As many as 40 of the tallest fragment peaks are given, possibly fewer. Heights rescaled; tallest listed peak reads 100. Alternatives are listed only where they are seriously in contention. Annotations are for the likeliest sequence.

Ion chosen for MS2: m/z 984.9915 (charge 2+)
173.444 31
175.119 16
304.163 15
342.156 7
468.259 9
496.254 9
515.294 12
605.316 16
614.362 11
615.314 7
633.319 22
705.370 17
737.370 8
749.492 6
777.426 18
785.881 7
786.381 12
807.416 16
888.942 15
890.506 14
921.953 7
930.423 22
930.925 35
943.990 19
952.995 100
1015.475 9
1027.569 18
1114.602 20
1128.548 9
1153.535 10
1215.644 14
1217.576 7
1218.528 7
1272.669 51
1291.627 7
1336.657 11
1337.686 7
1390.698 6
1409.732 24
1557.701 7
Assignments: 175.119 y1, 1336.657 y12, 737.370 y13++, 496.254 b4, 633.319 b5, 1015.475 b9, 1128.548 b10, 1291.627 b11, 1390.698 b12, 515.294 y5-CH4SO, 614.362 y6-CH4SO, 777.426 y7-CH4SO, 890.506 y8-CH4SO, 1027.569 y9-CH4SO, 1114.602 y10-CH4SO, 1215.644 y11-CH4SO, 1272.669 y12-CH4SO, 1409.732 y13-CH4SO, 705.370 y13-CH4SO++, 615.314 b5-H2O, 888.942 b16-H2O++, 468.259 a4, 605.316 a5, 952.995 precursor-CH4SO++
Best hit: KYGFHGTSHLYVSGIM[Oxidation]R (good, 90%)
Chemical formula: C89H133N25O24S; Mass error: +0.4 ppm; Share of listed intensity explained: 67%; Cleavages seen: 7 of 16; Measured neutral mass: 1967.968 Da; Order taken from the database: K1-F4, G6-H9, S13-M16

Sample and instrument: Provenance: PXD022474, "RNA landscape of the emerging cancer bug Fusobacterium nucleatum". In terms of species, the sample is from Fusobacterium nucleatum subsp. nucleatum ATCC 23726. Recorded for this sample: strain: ATCC 23726. Digestion protease: trypsin. The spectra come from Orbitrap Fusion, and fragmentation was by HCD.